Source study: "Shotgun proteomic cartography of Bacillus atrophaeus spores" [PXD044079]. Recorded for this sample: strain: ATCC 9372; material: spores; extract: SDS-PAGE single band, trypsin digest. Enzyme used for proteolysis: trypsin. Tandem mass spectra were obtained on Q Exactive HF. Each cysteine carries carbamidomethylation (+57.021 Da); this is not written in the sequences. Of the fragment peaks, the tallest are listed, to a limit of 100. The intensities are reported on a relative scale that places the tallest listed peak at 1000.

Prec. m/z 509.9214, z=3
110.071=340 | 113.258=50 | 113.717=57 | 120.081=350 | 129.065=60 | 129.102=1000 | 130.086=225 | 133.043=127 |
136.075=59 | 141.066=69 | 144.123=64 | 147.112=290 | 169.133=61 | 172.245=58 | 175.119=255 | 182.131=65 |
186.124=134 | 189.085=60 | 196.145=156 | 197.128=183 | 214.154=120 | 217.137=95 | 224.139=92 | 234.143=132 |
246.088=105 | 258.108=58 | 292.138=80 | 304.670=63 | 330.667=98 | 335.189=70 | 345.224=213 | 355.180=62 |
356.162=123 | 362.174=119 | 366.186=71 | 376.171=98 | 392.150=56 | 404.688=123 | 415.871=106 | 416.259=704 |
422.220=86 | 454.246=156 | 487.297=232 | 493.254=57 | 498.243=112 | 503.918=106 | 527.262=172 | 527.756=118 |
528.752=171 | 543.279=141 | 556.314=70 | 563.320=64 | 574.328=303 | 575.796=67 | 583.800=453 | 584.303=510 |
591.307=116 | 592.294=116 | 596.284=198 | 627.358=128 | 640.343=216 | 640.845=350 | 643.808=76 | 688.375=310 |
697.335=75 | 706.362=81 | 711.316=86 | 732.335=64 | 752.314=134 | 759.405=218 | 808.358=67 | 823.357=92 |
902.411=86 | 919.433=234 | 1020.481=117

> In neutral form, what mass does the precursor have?
Computed: 1526.742 Da. Method: (m/z − 1.00728) × 3.

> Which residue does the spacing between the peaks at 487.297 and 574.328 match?
Gap: 87.031 | Match: serine (S) | Residue mass: 87.032

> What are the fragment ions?
mz,ion
175.119,y1
345.224,y3
416.259,y4
487.297,y5
574.328,y6
688.375,y7
759.405,y8
919.433,y9
528.752,y10 2+
643.808,y12 2+
556.314,y6-H2O
902.411,y9-NH3
224.139,b2-H2O
355.180,b3-H2O
356.162,b3-NH3
454.246,b4-H2O
591.307,b5-H2O
592.294,b5-NH3
752.314,b6-NH3
376.171,b6-H2O 2+
823.357,b7-NH3
214.154,a2
503.918,p-H2O 3+
110.071,immonium H
133.043,immonium C(cam)

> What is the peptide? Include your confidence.
QLMVHCANSAAGLR [high]

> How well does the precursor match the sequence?
m/z (calc) = 509.9221; error = -1.5 ppm.

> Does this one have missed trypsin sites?
No missed cleavages.